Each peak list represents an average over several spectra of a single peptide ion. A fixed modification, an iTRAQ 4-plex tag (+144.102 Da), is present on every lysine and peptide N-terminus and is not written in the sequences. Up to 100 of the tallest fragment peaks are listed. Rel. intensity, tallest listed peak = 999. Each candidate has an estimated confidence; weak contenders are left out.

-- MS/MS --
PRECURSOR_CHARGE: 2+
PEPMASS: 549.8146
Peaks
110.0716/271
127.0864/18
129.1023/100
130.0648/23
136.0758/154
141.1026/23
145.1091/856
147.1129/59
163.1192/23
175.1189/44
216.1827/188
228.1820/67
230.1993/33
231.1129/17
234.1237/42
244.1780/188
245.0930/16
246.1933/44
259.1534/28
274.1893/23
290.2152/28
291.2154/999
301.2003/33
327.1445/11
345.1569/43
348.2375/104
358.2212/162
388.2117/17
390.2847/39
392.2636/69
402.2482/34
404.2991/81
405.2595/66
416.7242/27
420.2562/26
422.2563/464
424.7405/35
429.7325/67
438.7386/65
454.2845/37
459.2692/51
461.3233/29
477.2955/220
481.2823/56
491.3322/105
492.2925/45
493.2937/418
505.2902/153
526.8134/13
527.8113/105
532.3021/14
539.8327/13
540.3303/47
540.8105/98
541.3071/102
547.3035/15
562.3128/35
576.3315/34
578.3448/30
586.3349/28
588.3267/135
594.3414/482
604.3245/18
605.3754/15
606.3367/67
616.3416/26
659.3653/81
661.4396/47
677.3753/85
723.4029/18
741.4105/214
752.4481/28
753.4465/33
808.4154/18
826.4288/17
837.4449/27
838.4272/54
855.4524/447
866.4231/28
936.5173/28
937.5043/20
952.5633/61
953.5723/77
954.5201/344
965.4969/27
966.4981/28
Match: VNFTAMK (99%)
Modifications: only the fixed ones | Molecular formula: C44[13C]6H83N11[15N]2O12S | Explained intensity: 64% | Bond coverage: 6 of 6 | Order taken from the database: none
Matched peaks: {"y1+": 291.22, "cleaved tag": 145.11, "y4+": 594.34, "y2+": 422.26, "y6+": 855.45, "y3+": 493.29, "a3+": 477.30, "y5+": 741.41, "a1+": 216.18, "b1+": 244.18, "b2+": 358.22, "b3+": 505.29, "b4-H2O+": 588.33, "prec-NH3++": 541.31, "prec-H2O++": 540.81, "b5+": 677.38, "b5-H2O+": 659.37, "b4+": 606.34, "y6-NH3+": 838.43, "y4-H2O+": 576.33, "a4+": 578.34, "y6-H2O+": 837.44, "y1-NH3+": 274.19, "y5-H2O+": 723.40, "b6+": 808.42}

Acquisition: The sample was taken from Plasmodium falciparum. Fragmentation mode: HCD.